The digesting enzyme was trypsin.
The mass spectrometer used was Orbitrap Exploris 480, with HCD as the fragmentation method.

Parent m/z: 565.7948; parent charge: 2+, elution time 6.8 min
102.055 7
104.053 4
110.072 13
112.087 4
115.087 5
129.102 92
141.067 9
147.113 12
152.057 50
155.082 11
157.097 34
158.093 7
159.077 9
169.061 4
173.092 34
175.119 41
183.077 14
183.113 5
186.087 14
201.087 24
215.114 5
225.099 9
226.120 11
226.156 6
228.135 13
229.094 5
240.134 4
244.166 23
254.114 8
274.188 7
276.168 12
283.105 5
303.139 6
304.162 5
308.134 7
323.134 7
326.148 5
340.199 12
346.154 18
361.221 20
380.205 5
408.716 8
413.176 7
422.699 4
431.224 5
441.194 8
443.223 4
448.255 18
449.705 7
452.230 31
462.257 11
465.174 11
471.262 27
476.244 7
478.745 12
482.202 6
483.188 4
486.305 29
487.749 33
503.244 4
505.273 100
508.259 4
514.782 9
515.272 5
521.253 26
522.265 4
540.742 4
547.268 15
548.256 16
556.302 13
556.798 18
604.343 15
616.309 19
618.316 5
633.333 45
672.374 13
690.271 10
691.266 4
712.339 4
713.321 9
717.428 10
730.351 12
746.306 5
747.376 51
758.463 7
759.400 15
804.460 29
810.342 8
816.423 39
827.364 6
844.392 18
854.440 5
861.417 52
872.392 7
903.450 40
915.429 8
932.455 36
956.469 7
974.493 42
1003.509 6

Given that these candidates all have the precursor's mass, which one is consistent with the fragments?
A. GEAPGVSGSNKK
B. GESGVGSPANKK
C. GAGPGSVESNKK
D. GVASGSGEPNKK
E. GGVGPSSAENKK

D, that is, GVASGSGEPNKK. Matched b and y ion counts: 1 for A, 1 for B, 2 for C, 13 for D and 1 for E.

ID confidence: confident
Annotation:
102.055 → imm E
129.102 → a2
147.113 → y1
157.097 → b2
228.135 → b3
340.199 → PNK internal
380.205 → y7++
408.716 → y8++
443.223 → y9-H2O++
452.230 → y9++
478.745 → y10-H2O++
486.305 → y4
487.749 → y10++
672.374 → y6
759.400 → y7
816.423 → y8
903.450 → y9
974.493 → y10